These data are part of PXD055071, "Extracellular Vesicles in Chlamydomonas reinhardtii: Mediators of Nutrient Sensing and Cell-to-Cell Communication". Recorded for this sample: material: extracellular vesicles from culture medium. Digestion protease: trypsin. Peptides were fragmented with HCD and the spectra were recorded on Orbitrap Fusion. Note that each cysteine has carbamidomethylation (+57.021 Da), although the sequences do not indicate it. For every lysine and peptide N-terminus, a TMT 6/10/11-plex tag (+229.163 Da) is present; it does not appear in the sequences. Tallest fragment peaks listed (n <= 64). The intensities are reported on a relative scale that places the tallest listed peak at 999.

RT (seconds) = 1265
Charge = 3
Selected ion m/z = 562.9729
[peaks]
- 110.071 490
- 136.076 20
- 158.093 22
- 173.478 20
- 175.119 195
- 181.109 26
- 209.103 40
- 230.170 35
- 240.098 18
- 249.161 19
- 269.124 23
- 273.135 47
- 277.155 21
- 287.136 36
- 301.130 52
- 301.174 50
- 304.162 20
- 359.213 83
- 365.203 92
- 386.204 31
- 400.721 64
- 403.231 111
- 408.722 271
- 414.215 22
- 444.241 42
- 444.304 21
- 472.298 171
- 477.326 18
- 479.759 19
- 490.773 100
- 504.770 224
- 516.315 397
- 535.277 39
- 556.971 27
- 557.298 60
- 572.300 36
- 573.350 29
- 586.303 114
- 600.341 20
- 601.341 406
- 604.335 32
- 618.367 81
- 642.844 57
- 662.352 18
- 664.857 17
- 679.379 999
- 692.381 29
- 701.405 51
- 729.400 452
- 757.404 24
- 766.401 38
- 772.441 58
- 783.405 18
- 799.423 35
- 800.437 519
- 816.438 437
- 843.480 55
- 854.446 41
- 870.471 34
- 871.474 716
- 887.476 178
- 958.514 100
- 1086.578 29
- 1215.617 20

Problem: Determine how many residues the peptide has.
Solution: 12 residues in total.

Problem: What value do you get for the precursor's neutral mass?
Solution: First m/z − 1.00728, then × 3: 1685.897 Da.

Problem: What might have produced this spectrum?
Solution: EIEQAAHYIVER (confidence 99%)

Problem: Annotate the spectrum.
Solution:
ion	m/z
imm. H	110.07
imm. Y	136.08
y1-NH3	158.09
y1	175.12
internal AH-CO	181.11
internal AH	209.10
tag ion	230.17
internal YI-CO	249.16
internal HY-CO	273.14
internal YI	277.16
y2-NH3	287.14
internal HY	301.13
y2	304.16
b1	359.21
y3-NH3	386.20
y3	403.23
y6++	408.72
internal HYI	414.22
y7++	444.24
a2	444.30
b2	472.30
y8++	479.76
b7++	504.77
y4	516.32
y9-NH3++	535.28
precursor-H2O+++	556.97
precursor-NH3+++	557.30
a3	573.35
b8++	586.30
b3	601.34
b9++	642.84
y5-NH3	662.35
y11++	664.86
y5	679.38
b10++	692.38
a4	701.41
b4	729.40
a5	772.44
b5-NH3	783.41
b5	800.44
y6	816.44
a6	843.48
b6-NH3	854.45
b6	871.47
y7	887.48
y8	958.51
y9	1086.58
y10	1215.62